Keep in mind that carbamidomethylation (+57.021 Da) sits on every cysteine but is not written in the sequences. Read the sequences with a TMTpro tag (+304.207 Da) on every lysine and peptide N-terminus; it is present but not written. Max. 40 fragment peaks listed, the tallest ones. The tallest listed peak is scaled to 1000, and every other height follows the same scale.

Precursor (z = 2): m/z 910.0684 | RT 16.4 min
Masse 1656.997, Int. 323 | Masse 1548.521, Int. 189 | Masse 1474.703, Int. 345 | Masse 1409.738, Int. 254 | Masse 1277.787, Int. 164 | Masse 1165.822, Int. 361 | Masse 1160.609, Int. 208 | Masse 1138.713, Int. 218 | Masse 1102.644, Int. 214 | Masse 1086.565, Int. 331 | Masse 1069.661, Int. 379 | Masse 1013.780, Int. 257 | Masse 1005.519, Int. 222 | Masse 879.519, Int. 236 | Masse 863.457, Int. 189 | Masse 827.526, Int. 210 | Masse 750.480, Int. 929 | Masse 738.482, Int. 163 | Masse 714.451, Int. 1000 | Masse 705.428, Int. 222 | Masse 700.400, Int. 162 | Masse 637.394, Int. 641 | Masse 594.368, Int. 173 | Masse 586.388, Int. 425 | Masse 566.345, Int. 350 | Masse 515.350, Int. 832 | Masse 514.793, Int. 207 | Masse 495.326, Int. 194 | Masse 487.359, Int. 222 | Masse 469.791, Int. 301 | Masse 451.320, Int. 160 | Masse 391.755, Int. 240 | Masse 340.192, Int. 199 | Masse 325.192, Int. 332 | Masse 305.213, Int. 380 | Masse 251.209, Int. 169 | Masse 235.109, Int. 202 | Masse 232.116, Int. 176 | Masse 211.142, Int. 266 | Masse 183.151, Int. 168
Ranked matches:
1. PIAQLLELWK	99%
Modifications: only the fixed ones; Calculated monoisotopic mass: 1818.1264 Da; Error: -2.3 ppm; Bonds covered: 8 of 9; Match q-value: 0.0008; Precursor neutral mass: 1818.122 Da
Marked peaks:
ion	m/z
y1	451.320
y2	637.394
y3	750.480
y4	879.519
b2	515.350
b3	586.388
b4	714.451
b5	827.526
b7	1069.661
a2	487.359
cleaved tag	305.213

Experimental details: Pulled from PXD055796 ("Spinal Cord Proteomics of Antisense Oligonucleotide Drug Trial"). This one is from Homo sapiens. The sample: run type: fraction series; material: spinal cord tissue; extract: high-pH reversed-phase peptide fraction; fraction: 55. The digest was prepared with trypsin. Spectra were acquired by HCD fragmentation; the instrument was Orbitrap Astral.